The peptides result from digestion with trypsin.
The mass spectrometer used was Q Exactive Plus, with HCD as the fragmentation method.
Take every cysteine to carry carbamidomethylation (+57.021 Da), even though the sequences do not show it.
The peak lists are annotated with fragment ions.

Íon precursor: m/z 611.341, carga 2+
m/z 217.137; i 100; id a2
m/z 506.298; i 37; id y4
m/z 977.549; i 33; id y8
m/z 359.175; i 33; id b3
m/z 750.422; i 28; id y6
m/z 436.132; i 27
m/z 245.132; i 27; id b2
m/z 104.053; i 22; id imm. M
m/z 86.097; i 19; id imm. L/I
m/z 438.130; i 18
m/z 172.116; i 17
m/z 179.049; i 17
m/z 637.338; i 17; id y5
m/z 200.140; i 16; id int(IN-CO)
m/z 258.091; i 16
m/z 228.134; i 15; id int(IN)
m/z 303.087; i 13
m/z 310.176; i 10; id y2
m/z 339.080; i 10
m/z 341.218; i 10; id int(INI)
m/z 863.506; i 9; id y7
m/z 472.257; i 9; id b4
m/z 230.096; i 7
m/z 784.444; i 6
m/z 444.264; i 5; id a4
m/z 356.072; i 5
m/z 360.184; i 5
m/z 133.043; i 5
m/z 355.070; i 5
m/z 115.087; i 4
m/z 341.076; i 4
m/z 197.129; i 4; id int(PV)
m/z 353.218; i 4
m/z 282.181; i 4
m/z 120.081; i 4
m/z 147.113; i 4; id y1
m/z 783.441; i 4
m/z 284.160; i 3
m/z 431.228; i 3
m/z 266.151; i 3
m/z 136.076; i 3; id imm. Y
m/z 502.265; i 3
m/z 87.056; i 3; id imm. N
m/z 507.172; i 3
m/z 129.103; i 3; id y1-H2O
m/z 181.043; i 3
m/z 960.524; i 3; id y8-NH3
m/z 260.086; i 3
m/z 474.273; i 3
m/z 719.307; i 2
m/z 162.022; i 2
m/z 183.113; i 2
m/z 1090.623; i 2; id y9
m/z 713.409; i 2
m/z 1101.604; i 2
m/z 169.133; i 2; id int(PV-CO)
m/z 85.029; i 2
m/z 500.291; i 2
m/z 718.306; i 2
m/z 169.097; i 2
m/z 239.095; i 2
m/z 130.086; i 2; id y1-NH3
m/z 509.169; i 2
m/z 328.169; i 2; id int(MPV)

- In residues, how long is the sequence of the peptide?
  Peptide length = 10 residues.

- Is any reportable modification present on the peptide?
  Nope.

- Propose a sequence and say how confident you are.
  #1 MINILMPVYK - 99%

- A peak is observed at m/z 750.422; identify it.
  m/z 750.422: y6, the last 6 residues (LMPVYK), charge 1+.

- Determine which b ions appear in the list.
  b2, b3 and b4.